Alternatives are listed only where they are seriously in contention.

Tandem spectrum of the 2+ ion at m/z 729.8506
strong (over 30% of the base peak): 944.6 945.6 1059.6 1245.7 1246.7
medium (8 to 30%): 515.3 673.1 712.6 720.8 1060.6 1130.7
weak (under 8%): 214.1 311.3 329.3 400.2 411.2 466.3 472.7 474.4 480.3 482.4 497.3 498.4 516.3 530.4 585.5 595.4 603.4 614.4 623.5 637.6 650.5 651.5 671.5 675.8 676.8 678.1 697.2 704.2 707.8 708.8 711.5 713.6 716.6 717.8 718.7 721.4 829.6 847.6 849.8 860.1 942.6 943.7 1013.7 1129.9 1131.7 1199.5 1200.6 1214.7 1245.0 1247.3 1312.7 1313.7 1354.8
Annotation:
| m/z | ion |
|---|---|
| 474.4 | y4 |
| 603.4 | y5 |
| 847.6 | y7 |
| 944.6 | y8 |
| 1059.6 | y9 |
| 530.4 | y9++ |
| 1130.7 | y10 |
| 1245.7 | y11 |
| 623.5 | y11++ |
| 673.1 | y12++ |
| 214.1 | b2 |
| 329.3 | b3 |
| 400.2 | b4 |
| 515.3 | b5 |
| 1199.5 | b11 |
| 1312.7 | b12 |
| 585.5 | y5-H2O |
| 829.6 | y7-H2O |
| 311.3 | b3-H2O |
| 497.3 | b5-H2O |
| 498.4 | b5-NH3 |
| 595.4 | b6-NH3 |
| 720.8 | precursor-H2O++ |
| 516.3 | b5 isotope |
| 945.6 | y8 isotope |
| 1060.6 | y9 isotope |
| 1131.7 | y10 isotope |
| 1200.6 | b11 isotope |
| 1246.7 | y11 isotope |
| 1313.7 | b12 isotope |
Putative peptide: NVDADPEDETILK (confidence 0.99)
Mass error: -1.3 ppm
Share of listed intensity explained: 78%
Cleavages seen: 10 of 12
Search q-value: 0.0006
Protein: Glycosyl transferase family 2 (SAMN02745229_04040, A0A1M6G7I7)
Protein positions: 424-436
Precursor neutral mass: 1457.687 Da

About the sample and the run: Digestion: trypsin. The fragmentation method was CID. Fragment tolerance: 0.5 m/z.